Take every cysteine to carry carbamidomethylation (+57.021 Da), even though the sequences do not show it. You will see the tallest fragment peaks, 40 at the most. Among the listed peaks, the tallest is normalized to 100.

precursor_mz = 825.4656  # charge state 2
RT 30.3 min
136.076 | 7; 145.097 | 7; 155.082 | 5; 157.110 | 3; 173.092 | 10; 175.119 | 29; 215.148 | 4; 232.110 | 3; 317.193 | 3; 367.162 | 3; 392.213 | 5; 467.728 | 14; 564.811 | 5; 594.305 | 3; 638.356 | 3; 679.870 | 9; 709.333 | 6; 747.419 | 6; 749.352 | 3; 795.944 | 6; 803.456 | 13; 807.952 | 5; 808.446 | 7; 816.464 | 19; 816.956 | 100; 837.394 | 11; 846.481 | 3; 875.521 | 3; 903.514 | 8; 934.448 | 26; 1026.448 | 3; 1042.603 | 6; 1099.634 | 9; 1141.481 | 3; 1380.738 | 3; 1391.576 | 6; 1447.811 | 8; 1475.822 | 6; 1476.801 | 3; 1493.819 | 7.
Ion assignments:
precursor-NH3++	816.956
y1	175.119
precursor-H2O++	816.464
y11	1099.634
b14-H2O++	679.870
b9	903.514
a15	1447.811
y15	1493.819
y7	747.419
b15	1475.822
y10	1042.603
b12++	564.811
internal GP	155.082
y1-H2O	157.110
y14	1380.738
b13++	638.356
y15-NH3	1476.801
a9	875.521
y8	846.481
Shortlist:
1. RLSGHGPVVGPAFTVR [99%]
Modified residues: none | Chemical formula: C74H120N24O19 | Monoisotopic mass: 1648.9162 Da | Precursor mass error: +0.3 ppm | Matched intensity: 61% | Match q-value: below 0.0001 | Taxon: Frankia alni | Neutral mass: 1648.917 Da | Order not fixed by the main ion series: S3-H5, P7-V8, G10-A12, T14-V15

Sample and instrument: The sample under study is from Frankia alni ACN14a. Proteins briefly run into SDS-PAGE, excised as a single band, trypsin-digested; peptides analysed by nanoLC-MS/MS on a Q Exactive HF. Proteins were cut into peptides with trypsin.